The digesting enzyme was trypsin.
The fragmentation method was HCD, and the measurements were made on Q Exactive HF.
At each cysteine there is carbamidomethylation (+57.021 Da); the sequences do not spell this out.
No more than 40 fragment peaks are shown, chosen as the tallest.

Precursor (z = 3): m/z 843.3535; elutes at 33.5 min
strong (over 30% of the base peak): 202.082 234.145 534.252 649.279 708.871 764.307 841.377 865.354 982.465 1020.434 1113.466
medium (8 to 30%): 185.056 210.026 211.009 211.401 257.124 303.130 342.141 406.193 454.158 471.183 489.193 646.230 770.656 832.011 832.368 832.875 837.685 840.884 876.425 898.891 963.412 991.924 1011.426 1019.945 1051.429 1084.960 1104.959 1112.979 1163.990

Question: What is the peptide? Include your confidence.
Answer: SNTGEGGEDPERFTWTN(deam)DQGDSK 99%

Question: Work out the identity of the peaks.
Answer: 1020.434 = y18++ | 841.377 = y14++ | 1113.466 = y20++ | 202.082 = b2 | 234.145 = y2 | 764.307 = y7 | 649.279 = y6 | 865.354 = y8 | 534.252 = y5 | 1163.990 = y21++ | 991.924 = y17++ | 898.891 = y15++ | 303.130 = b3 | 1051.429 = y9 | 1084.960 = y19++ | 471.183 = b5-H2O | 185.056 = b2-NH3 | 837.685 = prec-NH3+++ | 1104.959 = y20-NH3++ | 1011.426 = y18-H2O++ | 342.141 = b4-H2O | 489.193 = b5 | 406.193 = y4 | 963.412 = y16++

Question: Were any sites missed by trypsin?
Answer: No cut occurred after R12, so the count is 1.

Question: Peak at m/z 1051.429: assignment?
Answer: m/z 1051.429 is y9: the last 9 residues (WTNDQGDSK), charge 1+.

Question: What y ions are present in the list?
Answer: y2, y4, y5, y6, y7, y8, y9, y14, y15, y16, y17, y18, y19, y20 and y21.

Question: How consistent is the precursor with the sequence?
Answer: Referenced to the computed m/z of 843.3530, the error is +0.6 ppm.